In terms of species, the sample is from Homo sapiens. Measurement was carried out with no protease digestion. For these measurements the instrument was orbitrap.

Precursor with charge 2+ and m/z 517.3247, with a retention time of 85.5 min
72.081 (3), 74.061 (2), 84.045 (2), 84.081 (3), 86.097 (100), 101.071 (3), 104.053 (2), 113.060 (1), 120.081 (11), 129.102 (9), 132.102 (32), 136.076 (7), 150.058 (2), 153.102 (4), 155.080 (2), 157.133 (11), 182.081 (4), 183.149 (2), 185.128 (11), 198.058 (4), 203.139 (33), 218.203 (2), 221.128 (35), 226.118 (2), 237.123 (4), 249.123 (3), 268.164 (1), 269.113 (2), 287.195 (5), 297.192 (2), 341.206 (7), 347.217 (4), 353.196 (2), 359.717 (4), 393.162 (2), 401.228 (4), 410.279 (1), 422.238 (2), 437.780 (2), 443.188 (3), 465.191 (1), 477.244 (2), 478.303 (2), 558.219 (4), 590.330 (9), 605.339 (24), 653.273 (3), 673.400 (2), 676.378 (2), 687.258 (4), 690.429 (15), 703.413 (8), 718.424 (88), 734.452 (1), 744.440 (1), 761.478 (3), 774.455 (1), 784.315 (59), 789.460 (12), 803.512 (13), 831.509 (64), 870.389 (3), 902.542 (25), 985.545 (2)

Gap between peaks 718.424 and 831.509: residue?
Peak-to-peak difference 113.085; matches leucine or isoleucine (L/I), residue mass 113.084.

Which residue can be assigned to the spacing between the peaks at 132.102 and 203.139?
Between the peaks lies a gap of 71.037, matching alanine (A), for which the residue mass is 71.037.

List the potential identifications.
{"KPAGPPGILAL": "99%"}

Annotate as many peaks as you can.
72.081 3 none
74.061 2 none
84.045 2 none
84.081 3 K-NH3 immonium
86.097 100 L/I immonium
101.071 3 none
104.053 2 none
113.060 1 none
120.081 11 none
129.102 9 none
132.102 32 y1
136.076 7 none
150.058 2 none
153.102 4 none
155.080 2 int(GP)
157.133 11 none
182.081 4 none
183.149 2 none
185.128 11 y2-H2O
198.058 4 none
203.139 33 y2
218.203 2 none
221.128 35 none
226.118 2 int(PAG)
237.123 4 none
249.123 3 none
268.164 1 int(PGI)
269.113 2 none
287.195 5 none
297.192 2 b3
341.206 7 none
347.217 4 none
353.196 2 none
359.717 4 b8++
393.162 2 none
401.228 4 none
410.279 1 none
422.238 2 none
437.780 2 none
443.188 3 none
465.191 1 none
477.244 2 int(PAGPPG)
478.303 2 int(PPGIL)
558.219 4 none
590.330 9 none
605.339 24 b7
653.273 3 none
673.400 2 none
676.378 2 none
687.258 4 none
690.429 15 a8
703.413 8 none
718.424 88 b8
734.452 1 none
744.440 1 none
761.478 3 none
774.455 1 none
784.315 59 none
789.460 12 none
803.512 13 a9
831.509 64 b9
870.389 3 none
902.542 25 b10
985.545 2 none

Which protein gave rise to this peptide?
Myosin-9 (MYH9, P35579), residues 517 to 527.

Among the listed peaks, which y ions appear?
y1 and y2.